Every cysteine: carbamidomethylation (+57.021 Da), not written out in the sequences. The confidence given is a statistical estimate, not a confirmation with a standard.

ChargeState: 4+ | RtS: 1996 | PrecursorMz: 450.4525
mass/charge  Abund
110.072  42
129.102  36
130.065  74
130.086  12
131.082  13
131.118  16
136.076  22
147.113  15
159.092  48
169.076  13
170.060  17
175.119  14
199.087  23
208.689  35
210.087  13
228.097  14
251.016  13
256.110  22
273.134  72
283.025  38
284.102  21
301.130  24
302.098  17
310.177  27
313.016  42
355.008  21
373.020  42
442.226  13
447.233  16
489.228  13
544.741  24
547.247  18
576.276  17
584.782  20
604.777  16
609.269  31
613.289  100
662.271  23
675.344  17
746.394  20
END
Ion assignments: y1 (147.113), y2 (310.177), y3 (447.233), y4 (576.276), y5 (675.344), y6 (746.394), y7 2+ (442.226), y10 2+ (584.782), y11 2+ (613.289), b2 (301.130), y1-H2O (129.102), y1-NH3 (130.086), y11-NH3 2+ (604.777), b2-NH3 (284.102), a2 (273.134), immonium H (110.072), immonium Y (136.076), immonium W (159.092)
Call: NWDGTGGNNHAVEHYK 0.99
Modified residues: none
Formula: C77H107N25O26
Matched intensity: 50%
Backbone bonds with an ion: 10 of 15
Observed mass: 1797.781 Da

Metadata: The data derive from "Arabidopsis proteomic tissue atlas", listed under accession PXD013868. This sample is of Arabidopsis thaliana origin. Tissues homogenized, trypsin digested; full proteome fractionated by hydrophilic strong anion exchange (24 fractions), phosphopeptides IMAC-enriched and basic RP fractionated; native SEC (Superose 6, 80 fractions); DDA on Q Exactive HF. The sample: strain: Columbia-0; genotype: wild type. The enzyme used for digestion was trypsin. Instrument: Q Exactive HF, HCD.